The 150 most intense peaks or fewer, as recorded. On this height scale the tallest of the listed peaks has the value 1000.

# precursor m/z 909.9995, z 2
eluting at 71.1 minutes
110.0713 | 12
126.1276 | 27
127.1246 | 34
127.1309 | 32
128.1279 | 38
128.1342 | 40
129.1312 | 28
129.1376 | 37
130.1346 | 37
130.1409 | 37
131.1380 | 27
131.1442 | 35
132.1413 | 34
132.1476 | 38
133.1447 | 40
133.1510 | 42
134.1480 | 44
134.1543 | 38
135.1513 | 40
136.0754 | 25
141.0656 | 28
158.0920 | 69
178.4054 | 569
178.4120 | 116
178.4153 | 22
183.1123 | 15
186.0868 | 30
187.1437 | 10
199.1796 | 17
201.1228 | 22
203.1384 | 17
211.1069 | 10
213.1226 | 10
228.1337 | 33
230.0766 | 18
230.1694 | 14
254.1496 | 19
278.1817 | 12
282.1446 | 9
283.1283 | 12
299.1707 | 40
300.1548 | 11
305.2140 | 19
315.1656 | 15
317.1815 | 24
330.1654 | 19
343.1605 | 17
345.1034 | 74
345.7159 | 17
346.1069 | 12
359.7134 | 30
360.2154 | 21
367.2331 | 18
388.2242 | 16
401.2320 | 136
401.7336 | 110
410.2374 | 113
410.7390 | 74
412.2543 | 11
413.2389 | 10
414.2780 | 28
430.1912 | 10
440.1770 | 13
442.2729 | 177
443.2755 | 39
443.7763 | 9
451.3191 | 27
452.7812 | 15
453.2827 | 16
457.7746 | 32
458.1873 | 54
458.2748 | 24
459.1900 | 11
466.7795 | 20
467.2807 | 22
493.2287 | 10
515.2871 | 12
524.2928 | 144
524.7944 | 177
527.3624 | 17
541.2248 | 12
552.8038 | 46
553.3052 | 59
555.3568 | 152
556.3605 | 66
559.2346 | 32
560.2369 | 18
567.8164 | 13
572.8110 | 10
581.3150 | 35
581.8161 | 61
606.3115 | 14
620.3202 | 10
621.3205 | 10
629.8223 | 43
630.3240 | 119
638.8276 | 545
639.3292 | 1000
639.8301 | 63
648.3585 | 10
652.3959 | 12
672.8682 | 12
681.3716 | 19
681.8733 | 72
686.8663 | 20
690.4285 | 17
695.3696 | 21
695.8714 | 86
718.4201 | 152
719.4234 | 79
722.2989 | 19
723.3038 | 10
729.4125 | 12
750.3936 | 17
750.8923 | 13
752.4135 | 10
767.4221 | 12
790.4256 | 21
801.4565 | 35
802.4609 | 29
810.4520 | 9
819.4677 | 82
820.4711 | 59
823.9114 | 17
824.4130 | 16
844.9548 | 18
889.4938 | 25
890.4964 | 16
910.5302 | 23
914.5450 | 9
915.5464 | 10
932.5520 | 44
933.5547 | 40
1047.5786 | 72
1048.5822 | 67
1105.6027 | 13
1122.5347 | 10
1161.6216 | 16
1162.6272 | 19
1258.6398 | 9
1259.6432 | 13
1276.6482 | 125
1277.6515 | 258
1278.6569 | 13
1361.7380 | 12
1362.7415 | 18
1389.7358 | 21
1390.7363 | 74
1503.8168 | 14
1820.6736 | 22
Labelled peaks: 110.0713 [H immonium], 126.1276 [reporter], 127.1246 [reporter], 127.1309 [reporter], 128.1279 [reporter], 128.1342 [reporter], 129.1312 [reporter], 129.1376 [reporter], 130.1346 [reporter], 130.1409 [reporter], 131.1380 [reporter], 131.1442 [reporter], 132.1413 [reporter], 132.1476 [reporter], 133.1447 [reporter], 133.1510 [reporter], 134.1480 [reporter], 134.1543 [reporter], 135.1513 [reporter], 136.0754 [Y immonium], 203.1384 [y(2)], 230.0766 [int(DGG)], 299.1707 [y(3)-H2O], 300.1548 [y(3)-NH3], 305.2140 [tag ion], 317.1815 [y(3)], 330.1654 [int(TLD)], 343.1605 [int(LDGG)], 345.1034 [int(DGGD)], 346.1069 [int(DGGD) 13C], 412.2543 [y(4)-H2O], 413.2389 [y(4)-NH3], 414.2780 [a(1)], 442.2729 [b(1)], 443.2755 [b(1) 13C], 493.2287 [int(YTLD)], 527.3624 [a(2)], 552.8038 [b(7)(2+)], 553.3052 [b(7)(2+) 13C], 555.3568 [b(2)], 556.3605 [b(2) 13C], 581.3150 [b(8)(2+)], 629.8223 [b(9)-H2O(2+)], 638.8276 [b(9)(2+)], 690.4285 [a(3)], 695.3696 [b(10)(2+)], 718.4201 [b(3)], 719.4234 [b(3) 13C], 801.4565 [b(4)-H2O], 802.4609 [b(4)-H2O 13C], 819.4677 [b(4)], 820.4711 [b(4) 13C], 914.5450 [b(5)-H2O], 915.5464 [b(5)-H2O 13C], 932.5520 [b(5)], 933.5547 [b(5) 13C], 1047.5786 [b(6)], 1048.5822 [b(6) 13C], 1161.6216 [b(8)], 1162.6272 [b(8) 13C], 1258.6398 [b(9)-H2O], 1259.6432 [b(9)-H2O 13C], 1276.6482 [b(9)], 1361.7380 [a(10)], 1362.7415 [a(10) 13C], 1389.7358 [b(10)]
Shortlist:
1. [TMTpro]-HLYTLDGGDIINAL [confident, 99%]
PTMs: a TMTpro tag on the N-terminus
Formula: C76[13C]7H132N18[15N]2O25
Calculated mass: 1817.9848 Da
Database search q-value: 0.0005
Protein match: Small ribosomal subunit protein RACK1 (RACK1, P63244)
Location: 226-239
Precursor neutral mass: 1817.984 Da
Order taken from the database: A13-L14

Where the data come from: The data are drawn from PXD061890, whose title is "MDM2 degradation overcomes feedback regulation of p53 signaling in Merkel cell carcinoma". This one is from Homo sapiens. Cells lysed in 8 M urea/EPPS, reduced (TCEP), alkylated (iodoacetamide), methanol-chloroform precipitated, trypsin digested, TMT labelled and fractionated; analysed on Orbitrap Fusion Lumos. Protease: trypsin. MS2 spectra: HCD, acquired on Orbitrap Fusion Lumos.